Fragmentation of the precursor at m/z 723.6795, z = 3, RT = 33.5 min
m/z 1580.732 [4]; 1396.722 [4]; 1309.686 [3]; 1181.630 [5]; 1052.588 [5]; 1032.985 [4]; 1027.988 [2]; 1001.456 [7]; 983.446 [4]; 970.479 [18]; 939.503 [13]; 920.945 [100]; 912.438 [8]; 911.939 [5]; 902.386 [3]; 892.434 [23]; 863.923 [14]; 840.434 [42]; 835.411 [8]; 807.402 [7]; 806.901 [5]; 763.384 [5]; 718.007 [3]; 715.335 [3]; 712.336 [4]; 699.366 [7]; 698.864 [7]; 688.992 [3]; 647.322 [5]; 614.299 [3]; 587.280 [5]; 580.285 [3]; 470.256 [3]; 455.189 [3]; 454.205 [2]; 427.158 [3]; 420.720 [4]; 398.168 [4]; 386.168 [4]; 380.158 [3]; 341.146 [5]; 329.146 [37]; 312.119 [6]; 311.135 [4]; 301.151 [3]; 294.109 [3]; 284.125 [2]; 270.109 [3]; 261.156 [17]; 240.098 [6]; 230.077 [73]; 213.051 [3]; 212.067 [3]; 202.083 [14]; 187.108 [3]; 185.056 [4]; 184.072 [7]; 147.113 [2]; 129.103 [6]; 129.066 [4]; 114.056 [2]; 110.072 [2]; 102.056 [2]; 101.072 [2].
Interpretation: NDVGGGGSESQELVPRPGGN(deam)NK
Estimated confidence: probable
Mods: deamidation on N20 | Chemical formula: C87H141N29O36 | Theoretical neutral mass: 2168.0094 Da | Error: +3.3 ppm | Share of listed intensity explained: 85% | Bonds covered: 17 of 21 | From protein: Smad nuclear-interacting protein 1 (SNIP1, Q8TAD8) | Measured neutral mass: 2168.017 Da | Order not shown by the fragments: P15-R16, P17-N20
Ions assigned:
y1	147.113
y2	261.156
y6	587.280
y8	840.434
y8^2	420.720
y9	939.503
y9^2	470.256
y10	1052.588
y11	1181.630
y12	1309.686
y13	1396.722
y13^2	698.864
y14^2	763.384
y15^2	806.901
y16^2	835.411
y17^2	863.923
y18^2	892.434
y19^2	920.945
y19^3	614.299
y20^2	970.479
y20^3	647.322
y21^2	1027.988
b2	230.077
b3	329.146
b4	386.168
y1-18	129.103
y19-18^2	911.939
y19-17^2	912.438
b2-18	212.067
b2-17	213.051
b3-18	311.135
b3-17	312.119
a2	202.083
a3	301.151
precursor-17^3	718.007
internal-PRPGGN(deam)	580.285
Q immonium	101.072
E immonium	102.056
y13^2 isotope	699.366
y15^2 isotope	807.402

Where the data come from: Organism(s): Homo sapiens. The digest was prepared with trypsin. Fragment ions were generated by HCD.